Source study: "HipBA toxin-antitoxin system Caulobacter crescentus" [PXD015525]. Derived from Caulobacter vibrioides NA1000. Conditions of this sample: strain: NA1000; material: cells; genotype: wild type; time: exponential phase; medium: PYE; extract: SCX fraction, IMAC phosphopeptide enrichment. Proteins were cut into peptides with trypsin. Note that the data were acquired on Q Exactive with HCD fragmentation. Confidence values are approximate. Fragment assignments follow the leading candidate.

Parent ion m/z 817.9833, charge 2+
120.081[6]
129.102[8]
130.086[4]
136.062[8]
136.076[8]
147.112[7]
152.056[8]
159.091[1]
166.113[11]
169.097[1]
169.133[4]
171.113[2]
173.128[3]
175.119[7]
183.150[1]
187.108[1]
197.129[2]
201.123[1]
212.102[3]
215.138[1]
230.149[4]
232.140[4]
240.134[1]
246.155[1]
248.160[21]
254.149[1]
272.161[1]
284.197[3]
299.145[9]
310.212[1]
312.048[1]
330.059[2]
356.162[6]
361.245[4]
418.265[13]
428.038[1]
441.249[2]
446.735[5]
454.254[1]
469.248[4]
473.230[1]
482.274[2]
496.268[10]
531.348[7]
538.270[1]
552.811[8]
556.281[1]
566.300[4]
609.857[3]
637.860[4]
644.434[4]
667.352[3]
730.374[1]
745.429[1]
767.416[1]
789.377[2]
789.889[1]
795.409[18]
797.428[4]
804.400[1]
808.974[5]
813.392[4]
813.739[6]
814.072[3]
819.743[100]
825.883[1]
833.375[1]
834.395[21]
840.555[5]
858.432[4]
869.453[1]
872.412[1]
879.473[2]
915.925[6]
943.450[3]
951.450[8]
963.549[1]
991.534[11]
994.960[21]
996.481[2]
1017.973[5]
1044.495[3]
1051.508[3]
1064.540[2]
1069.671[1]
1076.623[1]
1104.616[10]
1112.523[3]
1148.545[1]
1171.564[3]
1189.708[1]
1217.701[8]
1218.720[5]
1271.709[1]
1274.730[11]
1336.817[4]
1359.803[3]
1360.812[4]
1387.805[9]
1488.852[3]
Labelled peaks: y1 +K (147.112); y2 +T (248.160); y3 +I (361.245); y4 +G (418.265); y5 +L (531.348); y6 +L (644.434); y8 +PV (840.555); y13 (1336.817); b3 +(+27.99)-GGR (299.145); b6 +PAV (566.300); b7 +T (667.352); b8 +Q (795.409); b9^2 +P (446.735); b10 +V (991.534); b10^2 (496.268); b11 +L (1104.616); b11^2 (552.811); b12 +L (1217.701); b13 +G (1274.730); b13^2 (637.860); b14 +I (1387.805); b15 +T (1488.852); y1-H2O (129.102); y1-NH3 (130.086); y2-H2O (230.149); a8 (767.416); a11 (1076.623); a12 (1189.708); a14 (1359.803); precursor-H2O^2 (808.974); internal AVT-H2O (254.149); internal AVT (272.161); internal LLG (284.197); internal PVL (310.212); a14 iso1 (1360.812)
Candidates, best first: {"(+27.99)-GGRPAVTQPVLLGITK": "toss-up"}
Neutral mass: 1633.952 Da